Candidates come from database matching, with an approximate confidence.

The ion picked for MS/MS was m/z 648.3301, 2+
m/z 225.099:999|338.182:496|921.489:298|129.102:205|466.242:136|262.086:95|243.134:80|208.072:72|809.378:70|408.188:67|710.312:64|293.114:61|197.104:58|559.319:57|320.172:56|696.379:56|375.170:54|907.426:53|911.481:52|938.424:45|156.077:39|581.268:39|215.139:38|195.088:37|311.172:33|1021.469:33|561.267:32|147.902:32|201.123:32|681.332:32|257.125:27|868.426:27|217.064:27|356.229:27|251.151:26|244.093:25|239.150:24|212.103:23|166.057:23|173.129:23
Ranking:
1) M(+15.99)NLPQHAARIE	75%
2) another sequence or form	25%
Fragment assignments:
| m/z | ion |
|---|---|
| 559.319 | y5 |
| 696.379 | y6 |
| 921.489 | y8 |
| 262.086 | b2 |
| 375.170 | b3 |
| 243.134 | y2-H2O |
| 311.172 | b3-CH4SO |

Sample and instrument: The sample was sourced from Caenorhabditis elegans. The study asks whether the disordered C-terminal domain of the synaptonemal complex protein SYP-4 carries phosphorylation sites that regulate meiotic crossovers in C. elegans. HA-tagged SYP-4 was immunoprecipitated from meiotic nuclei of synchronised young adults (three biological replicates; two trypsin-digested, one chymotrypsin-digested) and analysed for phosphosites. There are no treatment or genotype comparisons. The sample: strain: syp-4::ha(ie29); gfp::cosa-1(meIs8); genotype: HA-tagged SYP-4, GFP-tagged COSA-1; material: meiotic nuclei from germline; time: young adult (48 hours after L1); medium: peptone-enriched nematode growth medium with E. coli OP50; treatment: bait: anti-HA antibody (SYP-4::HA); extract: anti-HA immunoprecipitation, in-gel digestion. Digestion enzyme: chymotrypsin.